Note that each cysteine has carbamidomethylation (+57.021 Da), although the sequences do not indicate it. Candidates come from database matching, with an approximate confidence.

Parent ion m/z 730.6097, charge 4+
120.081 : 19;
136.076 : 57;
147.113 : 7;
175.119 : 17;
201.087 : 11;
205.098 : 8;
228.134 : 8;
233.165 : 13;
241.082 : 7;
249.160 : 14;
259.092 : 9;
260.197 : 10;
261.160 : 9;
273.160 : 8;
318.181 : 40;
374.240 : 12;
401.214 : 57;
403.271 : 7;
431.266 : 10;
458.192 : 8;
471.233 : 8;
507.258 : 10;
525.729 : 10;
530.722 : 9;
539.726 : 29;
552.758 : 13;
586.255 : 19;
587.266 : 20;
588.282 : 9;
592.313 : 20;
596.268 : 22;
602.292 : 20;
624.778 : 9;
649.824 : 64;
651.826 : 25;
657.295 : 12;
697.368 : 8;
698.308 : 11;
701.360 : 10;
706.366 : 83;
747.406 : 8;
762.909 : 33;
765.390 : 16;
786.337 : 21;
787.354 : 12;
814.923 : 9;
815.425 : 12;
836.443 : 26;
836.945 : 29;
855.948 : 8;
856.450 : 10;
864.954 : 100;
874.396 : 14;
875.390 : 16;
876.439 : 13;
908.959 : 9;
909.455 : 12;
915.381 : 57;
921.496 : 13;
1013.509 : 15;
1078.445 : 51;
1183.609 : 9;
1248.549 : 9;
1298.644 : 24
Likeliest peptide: GRQEDAEEYLGFILN[Deamidated]GLHEEMLNLK
Certainty: confident
Formula: C128H199N33O43S
Monoisotopic mass: 2918.4120 Da
Precursor mass error: -0.8 ppm
Intensity explained: 76%
Protein match: Ubiquitin carboxyl-terminal hydrolase 10 (USP10, Q14694)
Taxon: Homo sapiens
Precursor neutral mass: 2918.410 Da
Fragment annotation: 120.081 -> immonium F | 136.076 -> immonium Y | 147.113 -> y1 | 201.087 -> internal AE | 205.098 -> internal GF | 228.134 -> internal LN | 233.165 -> internal FI-CO | 241.082 -> internal EE-H2O | 259.092 -> internal EE | 260.197 -> y2 | 261.160 -> internal FI | 318.181 -> internal LGF | 374.240 -> y3 | 431.266 -> internal LGFI | 458.192 -> b8 2+ | 471.233 -> b4 | 507.258 -> y8 2+ | 530.722 -> b9-H2O 2+ | 539.726 -> b9 2+ | 586.255 -> b5 | 587.266 -> b10-H2O 2+ | 592.313 -> y10 2+ | 596.268 -> b10 2+ | 624.778 -> b11 2+ | 649.824 -> y11 2+ | 657.295 -> b6 | 697.368 -> y12-H2O 2+ | 698.308 -> b12 2+ | 706.366 -> y12 2+ | 747.406 -> y6 | 762.909 -> y13 2+ | 786.337 -> b7 | 836.443 -> y14 2+ | 836.945 -> y14 2+ 13C | 855.948 -> y15-H2O 2+ | 856.450 -> y15-H2O 2+ 13C | 864.954 -> y15 2+ | 915.381 -> b8 | 921.496 -> y16 2+ | 1013.509 -> y8 | 1078.445 -> b9 | 1183.609 -> y10 | 1248.549 -> b11 | 1298.644 -> y11

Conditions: This one is from Homo sapiens. Digestion was done with trypsin. Peptide fragmentation: HCD.